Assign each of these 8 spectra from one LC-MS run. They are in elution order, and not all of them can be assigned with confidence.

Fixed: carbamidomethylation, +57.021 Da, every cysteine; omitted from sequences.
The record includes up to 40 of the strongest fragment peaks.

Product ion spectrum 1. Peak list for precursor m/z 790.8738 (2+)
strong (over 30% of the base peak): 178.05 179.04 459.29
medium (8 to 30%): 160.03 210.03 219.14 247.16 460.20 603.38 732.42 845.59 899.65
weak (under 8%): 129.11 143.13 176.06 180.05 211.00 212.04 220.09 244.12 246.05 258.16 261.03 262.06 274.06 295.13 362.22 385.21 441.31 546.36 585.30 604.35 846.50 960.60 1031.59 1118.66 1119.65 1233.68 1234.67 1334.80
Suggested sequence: VFTDSADLEGSPSQK
Assignment confidence: 0.99
Formula: C67H105N17O27
Bonds covered: 9 of 14
Fragment assignments:
362.22 → y3
459.29 → y4
546.36 → y5
732.42 → y7
845.59 → y8
1031.59 → y10
1118.66 → y11
1233.68 → y12
1334.80 → y13
247.16 → b2
129.11 → y1-18
258.16 → y2-17
441.31 → y4-18
585.30 → y6-18
219.14 → a2
603.38 → y6 or b6-18
460.20 → y4 13C
846.50 → y8 13C
1119.65 → y11 13C
1234.67 → y12 13C

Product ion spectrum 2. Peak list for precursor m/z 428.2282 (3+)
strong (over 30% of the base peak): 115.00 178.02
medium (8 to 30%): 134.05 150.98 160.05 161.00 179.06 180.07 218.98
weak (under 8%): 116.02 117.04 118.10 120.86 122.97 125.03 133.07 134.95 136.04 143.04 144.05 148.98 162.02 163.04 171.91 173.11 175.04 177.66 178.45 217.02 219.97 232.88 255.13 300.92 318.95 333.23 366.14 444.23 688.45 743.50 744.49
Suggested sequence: unidentified

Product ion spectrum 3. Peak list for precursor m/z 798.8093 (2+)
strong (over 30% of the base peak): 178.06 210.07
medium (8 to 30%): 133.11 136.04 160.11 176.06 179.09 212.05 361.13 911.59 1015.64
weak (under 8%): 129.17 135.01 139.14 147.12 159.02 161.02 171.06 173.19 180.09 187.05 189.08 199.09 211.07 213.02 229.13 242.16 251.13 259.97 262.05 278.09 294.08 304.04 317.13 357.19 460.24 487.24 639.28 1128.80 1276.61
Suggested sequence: CCSDYGTFCEAVK
Assignment confidence: 0.90
Formula: C65H97N17O24S3
Bonds covered: 4 of 12
Fragment assignments:
147.12 → y1
317.13 → y3
911.59 → y8
1276.61 → y11
129.17 → y1-18
229.13 → y2-17
133.11 → a1
136.04 → imm(Y)

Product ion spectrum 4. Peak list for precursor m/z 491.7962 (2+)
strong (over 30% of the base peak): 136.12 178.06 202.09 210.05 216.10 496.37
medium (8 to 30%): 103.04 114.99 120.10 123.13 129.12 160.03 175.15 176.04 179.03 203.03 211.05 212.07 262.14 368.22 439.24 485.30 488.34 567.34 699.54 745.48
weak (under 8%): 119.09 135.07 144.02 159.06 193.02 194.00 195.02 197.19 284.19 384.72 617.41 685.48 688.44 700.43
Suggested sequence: no peptide assigned

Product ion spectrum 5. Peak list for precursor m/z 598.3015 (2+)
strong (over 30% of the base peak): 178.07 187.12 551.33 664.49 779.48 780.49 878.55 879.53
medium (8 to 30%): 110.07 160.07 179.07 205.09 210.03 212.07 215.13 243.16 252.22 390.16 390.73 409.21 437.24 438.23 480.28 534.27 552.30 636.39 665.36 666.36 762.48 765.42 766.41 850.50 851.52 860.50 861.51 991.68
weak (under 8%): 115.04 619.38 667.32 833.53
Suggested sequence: no confident match

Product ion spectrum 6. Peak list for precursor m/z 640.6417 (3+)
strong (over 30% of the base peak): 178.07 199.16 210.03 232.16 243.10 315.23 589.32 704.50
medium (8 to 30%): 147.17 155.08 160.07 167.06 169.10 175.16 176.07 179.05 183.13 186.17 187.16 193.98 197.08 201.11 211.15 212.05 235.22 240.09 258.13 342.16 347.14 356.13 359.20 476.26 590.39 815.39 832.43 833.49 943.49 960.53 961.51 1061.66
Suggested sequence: GGQLVEQFTQQDLEDGR
Assignment confidence: 0.98
Formula: C80H126N24O31
Bonds covered: 10 of 16
Fragment assignments:
175.16 → y1
232.16 → y2
347.14 → y3
476.26 → y4
589.32 → y5
704.50 → y6
832.43 → y7
1061.66 → y9
243.10 → b3
356.13 → b4
815.39 → y7-17
943.49 → y8-17 or b9-17
960.53 → y8 or b9
590.39 → y5 13C
833.49 → y7 13C

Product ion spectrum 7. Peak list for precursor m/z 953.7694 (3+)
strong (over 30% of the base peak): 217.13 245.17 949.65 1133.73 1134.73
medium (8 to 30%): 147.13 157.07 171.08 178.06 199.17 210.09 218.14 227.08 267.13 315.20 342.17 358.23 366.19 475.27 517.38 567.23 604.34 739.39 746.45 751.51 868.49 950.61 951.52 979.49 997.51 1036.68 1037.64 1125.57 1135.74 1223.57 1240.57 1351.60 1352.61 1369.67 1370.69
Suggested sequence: EHVGGSGDEEQDEPFLPSPTFSELQK
Assignment confidence: 0.99
Formula: C124H183N31O47
Bonds covered: 15 of 25
Fragment assignments:
147.13 → y1
517.38 → y4
604.34 → y5
751.51 → y6
949.65 → y8
475.27 → y8^2+
1036.68 → y9
1133.73 → y10
267.13 → b2
366.19 → b3
739.39 → b8
868.49 → b9
997.51 → b10
1125.57 → b11
1240.57 → b12
1369.67 → b13
979.49 → b10-18
1223.57 → b12-17
1351.60 → b13-18
1352.61 → b13-17
567.23 → b6 or y10^2+
950.61 → y8 13C
1037.64 → y9 13C
1134.73 → y10 13C
1370.69 → b13 13C

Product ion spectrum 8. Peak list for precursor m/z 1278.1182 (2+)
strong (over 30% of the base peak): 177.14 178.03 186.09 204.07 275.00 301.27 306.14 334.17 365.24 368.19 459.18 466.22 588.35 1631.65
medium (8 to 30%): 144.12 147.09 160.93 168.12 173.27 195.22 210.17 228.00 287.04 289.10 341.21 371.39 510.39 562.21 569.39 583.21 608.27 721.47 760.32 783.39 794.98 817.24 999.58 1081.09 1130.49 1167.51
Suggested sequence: GFEIPTNGLSEFAGYGDLVESAPGK
Assignment confidence: 0.90
Formula: C115H171N27O39
Bonds covered: 6 of 24
Fragment assignments:
147.09 → y1
204.07 → y2
301.27 → y3
459.18 → y5
588.35 → y6
334.17 → b3
186.09 → y2-18
783.39 → y8-17
999.58 → b10-17
177.14 → a2
306.14 → a3

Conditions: Protease used: trypsin. MS2 fragmentation method: HCD. Fragment masses are of low resolution, good to about 0.5 m/z.